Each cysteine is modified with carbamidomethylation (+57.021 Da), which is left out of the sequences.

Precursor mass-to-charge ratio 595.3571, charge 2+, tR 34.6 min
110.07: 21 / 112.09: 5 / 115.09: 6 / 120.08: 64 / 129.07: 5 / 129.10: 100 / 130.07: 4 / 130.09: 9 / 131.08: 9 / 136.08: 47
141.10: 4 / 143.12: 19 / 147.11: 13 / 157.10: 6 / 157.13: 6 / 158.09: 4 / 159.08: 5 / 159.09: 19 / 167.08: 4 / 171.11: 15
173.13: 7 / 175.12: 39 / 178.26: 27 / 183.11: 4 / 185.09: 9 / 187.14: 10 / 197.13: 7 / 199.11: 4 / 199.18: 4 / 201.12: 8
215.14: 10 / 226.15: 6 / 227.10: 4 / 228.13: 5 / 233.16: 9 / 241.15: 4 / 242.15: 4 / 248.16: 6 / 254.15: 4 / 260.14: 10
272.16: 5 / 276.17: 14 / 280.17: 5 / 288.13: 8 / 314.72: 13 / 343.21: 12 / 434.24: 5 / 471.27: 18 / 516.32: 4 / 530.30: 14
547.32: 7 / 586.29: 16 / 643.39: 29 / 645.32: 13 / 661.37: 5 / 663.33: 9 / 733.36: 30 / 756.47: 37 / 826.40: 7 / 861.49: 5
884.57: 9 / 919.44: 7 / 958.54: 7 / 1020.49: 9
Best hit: SAFKLIQLNR (confidence 0.99)
Mods: none | Calculated mass: 1188.6979 Da | Mass error: +1.5 ppm | From protein: pre-rRNA 2'-O-ribose RNA methyltransferase FTSJ3 (FTSJ3, Q8IY81) | Taxon: Homo sapiens | Precursor neutral mass: 1188.700 Da
What each peak is: 112.09 [immonium R-NH3], 120.08 [immonium F], 131.08 [a2], 158.09 [y1-NH3], 159.08 [b2], 175.12 [y1], 288.13 [b3-H2O], 434.24 [b4], 516.32 [y8 2+], 530.30 [y4], 547.32 [b5], 643.39 [y5], 756.47 [y6], 884.57 [y7]

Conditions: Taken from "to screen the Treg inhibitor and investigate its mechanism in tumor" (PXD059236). The sample derives from Homo sapiens. 293T-RUNX1-Clu-Myc cells pretreated with MG132 (5 µM, 1 h), then Lac for 6 h; anti-RUNX1 or IgG immunoprecipitation, SDS-PAGE with silver staining, gel strips cut into 2 mm slices, in-gel digestion; Orbitrap Fusion Lumos LC-MS/MS. Protease: trypsin. Note that the data were acquired on Orbitrap Fusion Lumos with HCD fragmentation.